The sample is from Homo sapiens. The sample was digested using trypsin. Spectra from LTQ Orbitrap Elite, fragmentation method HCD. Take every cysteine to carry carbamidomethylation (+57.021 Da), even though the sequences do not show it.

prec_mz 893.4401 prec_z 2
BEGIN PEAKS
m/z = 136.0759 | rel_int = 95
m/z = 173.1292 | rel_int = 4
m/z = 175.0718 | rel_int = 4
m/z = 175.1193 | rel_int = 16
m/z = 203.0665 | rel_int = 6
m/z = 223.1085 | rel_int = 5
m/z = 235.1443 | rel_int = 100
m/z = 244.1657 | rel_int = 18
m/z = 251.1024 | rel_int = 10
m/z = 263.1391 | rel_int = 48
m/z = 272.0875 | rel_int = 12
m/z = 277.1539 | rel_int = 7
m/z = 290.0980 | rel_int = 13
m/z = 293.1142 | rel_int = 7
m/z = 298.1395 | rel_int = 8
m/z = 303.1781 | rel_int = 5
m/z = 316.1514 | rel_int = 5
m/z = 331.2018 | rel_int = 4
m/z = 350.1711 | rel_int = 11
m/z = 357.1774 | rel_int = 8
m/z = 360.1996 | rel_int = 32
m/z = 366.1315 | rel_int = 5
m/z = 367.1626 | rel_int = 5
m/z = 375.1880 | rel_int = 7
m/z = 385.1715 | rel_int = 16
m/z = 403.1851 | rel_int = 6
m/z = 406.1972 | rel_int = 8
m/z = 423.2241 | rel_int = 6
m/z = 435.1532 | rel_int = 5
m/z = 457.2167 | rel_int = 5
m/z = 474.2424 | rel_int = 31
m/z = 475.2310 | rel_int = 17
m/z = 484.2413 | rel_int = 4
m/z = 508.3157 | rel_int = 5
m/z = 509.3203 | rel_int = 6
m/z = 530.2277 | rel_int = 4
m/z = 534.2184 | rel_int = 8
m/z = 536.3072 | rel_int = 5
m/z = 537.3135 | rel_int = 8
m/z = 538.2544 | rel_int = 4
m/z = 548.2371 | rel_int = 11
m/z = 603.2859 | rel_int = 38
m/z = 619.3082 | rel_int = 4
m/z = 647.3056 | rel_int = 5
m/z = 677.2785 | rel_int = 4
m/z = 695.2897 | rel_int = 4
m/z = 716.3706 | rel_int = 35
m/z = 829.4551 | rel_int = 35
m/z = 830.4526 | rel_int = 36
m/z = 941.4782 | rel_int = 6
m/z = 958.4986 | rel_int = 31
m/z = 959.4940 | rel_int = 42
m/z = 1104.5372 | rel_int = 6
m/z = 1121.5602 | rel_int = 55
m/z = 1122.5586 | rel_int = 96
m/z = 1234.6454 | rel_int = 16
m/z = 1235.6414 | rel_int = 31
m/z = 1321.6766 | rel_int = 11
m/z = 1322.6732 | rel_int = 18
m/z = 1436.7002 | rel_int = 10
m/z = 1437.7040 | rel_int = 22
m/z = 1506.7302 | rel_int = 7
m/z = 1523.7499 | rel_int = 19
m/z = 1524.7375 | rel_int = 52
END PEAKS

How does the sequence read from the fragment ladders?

Precursor m/z = 893.4401, charge = 2+, neutral mass = 1784.866 Da.

For the y series, read from the C-terminus and start from water plus a proton (19.018):
y1 175.1193: +156.1015 = R
y2 303.1781: +128.0588 = Q
y3 360.1996: +57.0215 = G
y4 474.2424: +114.0428 = N
y5 603.2859: +129.0435 = E
y6 716.3706: +113.0847 = L/I
y7 829.4551: +113.0845 = L/I
y8 958.4986: +129.0435 = E
y9 1121.5602: +163.0616 = Y
y10 1234.6454: +113.0852 = L/I
y11 1321.6766: +87.0312 = S
y12 1436.7002: +115.0236 = tentatively D
y13 1523.7499: +87.0497 = S
Between the last y ion and the whole peptide (MH+): 262.12 = a gap consistent with V + Y

b series from the N-terminal end, starting value H+ (1.007):
b2 263.1391: +262.1318 = a gap consistent with V + Y
b3 350.1711: +87.0320 = S

Reading, N- to C-terminus: {262.1318}S{115.0236}SLYELLENGQR (unresolved stretches are given as masses). Any L could be I.

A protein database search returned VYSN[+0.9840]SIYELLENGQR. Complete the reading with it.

The gap of 262.1318 is VY, calculated 262.132.
The gap of 115.0236 is N[+0.9840], calculated 115.027.
Whole peptide: calculated 1784.858 Da, measured 1784.866.

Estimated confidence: 0.98
Annotation:
* 175.12 = y1+
* 303.18 = y2+
* 360.20 = y3+
* 474.24 = y4+
* 603.29 = y5+
* 716.37 = y6+
* 829.46 = y7+
* 958.50 = y8+
* 1121.56 = y9+
* 1234.65 = y10+
* 1321.68 = y11+
* 1436.70 = y12+
* 1523.75 = y13+
* 263.14 = b2+
* 350.17 = b3+
* 457.22 = y4-NH3+
* 941.48 = y8-NH3+
* 1104.54 = y9-NH3+
* 534.22 = b5-H2O+
* 647.31 = b6-H2O+
* 235.14 = a2+
* 175.07 = SN[+0.9840]-CO internal
* 203.07 = SN[+0.9840] internal
* 223.11 = YS-CO internal
* 251.10 = YS internal
* 272.09 = SN[+0.9840]S-H2O internal
* 277.15 = IY internal
* 290.10 = SN[+0.9840]S internal
* 293.11 = YE internal
* 298.14 = N[+0.9840]SI-H2O internal
* 316.15 = N[+0.9840]SI internal
* 357.18 = LEN internal
* 366.13 = YSN[+0.9840] internal
* 403.19 = SN[+0.9840]SI internal
* 406.20 = IYE internal
* 136.08 = immonium Y
* 830.45 = y7+ isotope